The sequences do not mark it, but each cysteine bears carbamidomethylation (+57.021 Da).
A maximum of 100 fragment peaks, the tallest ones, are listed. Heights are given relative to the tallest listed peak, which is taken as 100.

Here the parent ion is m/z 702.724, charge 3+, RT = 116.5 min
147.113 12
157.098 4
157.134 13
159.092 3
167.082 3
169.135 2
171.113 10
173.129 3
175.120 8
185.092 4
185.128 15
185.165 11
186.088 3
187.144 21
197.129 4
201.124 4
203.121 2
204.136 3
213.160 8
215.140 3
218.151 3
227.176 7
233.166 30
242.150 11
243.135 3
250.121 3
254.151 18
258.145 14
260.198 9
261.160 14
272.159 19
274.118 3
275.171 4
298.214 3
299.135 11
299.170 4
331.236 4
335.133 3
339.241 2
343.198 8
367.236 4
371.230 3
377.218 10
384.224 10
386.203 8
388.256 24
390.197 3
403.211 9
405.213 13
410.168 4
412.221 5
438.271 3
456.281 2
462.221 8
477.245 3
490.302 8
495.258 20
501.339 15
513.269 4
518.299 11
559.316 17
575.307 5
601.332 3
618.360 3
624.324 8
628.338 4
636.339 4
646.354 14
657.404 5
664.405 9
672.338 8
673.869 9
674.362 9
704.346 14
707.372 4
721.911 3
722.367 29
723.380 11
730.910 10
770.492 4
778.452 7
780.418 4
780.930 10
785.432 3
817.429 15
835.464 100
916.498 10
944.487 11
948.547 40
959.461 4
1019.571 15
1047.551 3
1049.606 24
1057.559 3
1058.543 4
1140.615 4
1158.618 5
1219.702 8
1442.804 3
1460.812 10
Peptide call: IFSGIQPSGGLTLGNYLGALK - 0.99
Modified residues: none
Molecular formula: C97H156N24O28
Calculated mass: 2105.1521 Da
Matched intensity: 64%
Bond coverage: 16 of 20
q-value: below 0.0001
Protein match: Tryptophan--tRNA ligase (trpS, A1B925)
Protein positions: 9-29
Taxon: Paracoccus denitrificans
Order not fixed by the main ion series: I1-F2, S3-G4, P7-G9
Fragment assignments: 835.46 is y8, 948.55 is y9, 233.17 is a2, 388.26 is y4, 1049.61 is y10, 187.14 is int. LT-CO, 272.16 is int. GLT, 254.15 is int. GLT-H2O, 501.34 is y5, 185.13 is int. AL, 258.15 is int. SGI, 646.35 is b6, 261.16 is b2, 405.21 is b4, 157.13 is int. AL-CO, 147.11 is y1, 299.14 is int. PSGG, 242.15 is int. IQ, 944.49 is b10, 518.30 is b5, 171.11 is int. GI, 377.22 is a4, 730.91 is y15²⁺, 1460.81 is y15, 260.20 is y2, 664.41 is y6, 673.87 is y14-NH3²⁺, 490.30 is a5, 386.20 is int. SGIQ, 1219.70 is y12, 778.45 is y7, 412.22 is int. PSGGL, 1158.62 is b12, 513.27 is int. PSGGLT, 1140.62 is b12-H2O, 331.24 is y3, 197.13 is int. LT-H2O, 185.09 is int. PS, 628.34 is b6-H2O, 157.10 is int. PS-CO, 299.17 is int. GIQ, 215.14 is int. LT, 618.36 is a6, 1057.56 is b11, 721.91 is y15-H2O²⁺, 1442.80 is y15-H2O, 335.13 is int. GNY, 371.23 is y4-NH3, 167.08 is int. PS-H2O
Further peaks fit a co-eluting peptide: IVSTSQEVDVMVLEIDEAK (3+), giving 213.16 is b2, 218.15 is y2, 462.22 is y4, 575.31 is y5, 704.35 is y6, 817.43 is y7, 916.50 is y8, 1058.54 is b10

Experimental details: Organism: Paracoccus denitrificans PD1222. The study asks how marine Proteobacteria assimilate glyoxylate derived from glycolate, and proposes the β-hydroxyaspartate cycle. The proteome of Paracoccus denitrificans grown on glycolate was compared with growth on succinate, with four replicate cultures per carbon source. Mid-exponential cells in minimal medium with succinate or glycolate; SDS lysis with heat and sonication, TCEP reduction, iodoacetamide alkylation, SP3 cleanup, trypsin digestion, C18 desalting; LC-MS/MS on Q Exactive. Sample details: strain: PD1222; material: cells; time: mid-exponential phase; extract: SDS lysate, tryptic peptides (SP3). Proteins were digested with trypsin. Analysis was carried out on Q Exactive.